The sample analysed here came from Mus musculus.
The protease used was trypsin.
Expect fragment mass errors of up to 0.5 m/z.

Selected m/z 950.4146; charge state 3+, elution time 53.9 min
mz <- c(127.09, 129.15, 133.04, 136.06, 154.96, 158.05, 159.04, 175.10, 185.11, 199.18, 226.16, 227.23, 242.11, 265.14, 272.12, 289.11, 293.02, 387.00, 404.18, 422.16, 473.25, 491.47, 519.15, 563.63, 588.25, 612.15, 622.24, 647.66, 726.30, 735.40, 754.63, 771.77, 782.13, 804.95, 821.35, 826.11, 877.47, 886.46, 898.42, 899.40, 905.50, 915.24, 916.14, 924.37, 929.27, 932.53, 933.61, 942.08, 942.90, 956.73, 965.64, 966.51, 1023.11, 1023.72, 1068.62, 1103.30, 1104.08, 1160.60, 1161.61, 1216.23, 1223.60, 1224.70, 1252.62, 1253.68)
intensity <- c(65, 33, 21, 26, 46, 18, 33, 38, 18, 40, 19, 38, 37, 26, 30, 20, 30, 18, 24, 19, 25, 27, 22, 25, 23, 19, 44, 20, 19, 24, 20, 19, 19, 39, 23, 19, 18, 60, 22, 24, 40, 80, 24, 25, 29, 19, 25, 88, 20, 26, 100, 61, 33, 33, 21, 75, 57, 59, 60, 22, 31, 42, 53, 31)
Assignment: GPSC[Carbamidomethyl]QDC[Carbamidomethyl]DTGYTRVPSGLYLGTC[Carbamidomethyl]ER
Conf.: 0.99
Modifications: carbamidomethylation on C4, carbamidomethylation on C7 and carbamidomethylation on C23
Precursor error: +0.2 ppm
Bond coverage: 17 of 24
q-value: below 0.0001
From protein: Basement membrane-specific heparan sulfate proteoglycan core protein (Hspg2, Q05793)
Taxon: Mus musculus
Precursor neutral mass: 2848.222 Da
Assigned peaks: y17++ at 965.64, y16++ at 915.24, y19++ at 1103.30, a2 at 127.09, y15++ at 886.46, y20++ at 1160.60, y11 at 1252.62, b2 at 154.96, y5 at 622.24, y21++ at 1224.70, y14++ at 804.95, y1 at 175.10, b3 at 242.11, y18++ at 1023.11, y11 isotope at 1253.68, imm. Y at 136.06, y6 at 735.40, y23+++ at 899.40, y7 at 898.42, y9 at 1068.62, y13++ at 754.63, y15-H2O++ at 877.47, y1-NH3 at 158.05